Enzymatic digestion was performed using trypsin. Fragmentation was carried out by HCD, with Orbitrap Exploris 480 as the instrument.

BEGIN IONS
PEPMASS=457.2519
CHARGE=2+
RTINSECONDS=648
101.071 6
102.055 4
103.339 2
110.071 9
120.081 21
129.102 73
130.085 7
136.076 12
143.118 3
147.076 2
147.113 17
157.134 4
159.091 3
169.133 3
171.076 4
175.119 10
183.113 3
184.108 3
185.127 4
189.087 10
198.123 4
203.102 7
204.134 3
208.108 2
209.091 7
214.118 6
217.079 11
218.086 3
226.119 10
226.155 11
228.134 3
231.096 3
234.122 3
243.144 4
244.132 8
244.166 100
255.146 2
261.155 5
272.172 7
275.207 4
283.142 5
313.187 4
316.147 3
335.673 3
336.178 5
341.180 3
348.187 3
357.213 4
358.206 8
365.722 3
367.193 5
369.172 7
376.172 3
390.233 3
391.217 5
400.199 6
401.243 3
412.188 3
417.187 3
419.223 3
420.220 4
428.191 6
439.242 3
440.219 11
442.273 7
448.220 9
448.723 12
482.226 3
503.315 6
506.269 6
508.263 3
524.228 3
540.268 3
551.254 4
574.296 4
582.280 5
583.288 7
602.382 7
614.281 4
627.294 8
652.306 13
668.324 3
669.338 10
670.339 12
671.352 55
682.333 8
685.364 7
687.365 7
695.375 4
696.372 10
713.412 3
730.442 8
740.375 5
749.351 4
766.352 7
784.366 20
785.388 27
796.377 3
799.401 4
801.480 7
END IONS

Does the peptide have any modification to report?
No, nothing to report.

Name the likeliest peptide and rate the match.
KNPGSWPK
How sure: good

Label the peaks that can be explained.
129.102 [y(1)-18], 130.085 [y(1)-17], 147.113 [y(1)], 159.091 [imm. W], 226.119 [b(2)-17], 226.155 [y(2)-18], 243.144 [b(2)], 244.166 [y(2)], 335.673 [b(6)^2+], 336.178 [y(6)^2+], 428.191 [internal PGSW], 574.296 [y(5)], 670.339 [b(6)], 671.352 [y(6)], 785.388 [y(7)]

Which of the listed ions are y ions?
y1, y2, y5, y6 and y7.

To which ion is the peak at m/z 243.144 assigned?
Ion b(2) is the peak at m/z 243.144: the first 2 residues (KN), charge 1+.

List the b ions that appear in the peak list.
b2 and b6.

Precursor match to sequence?
Calc. m/z 457.2482, error +8.2 ppm.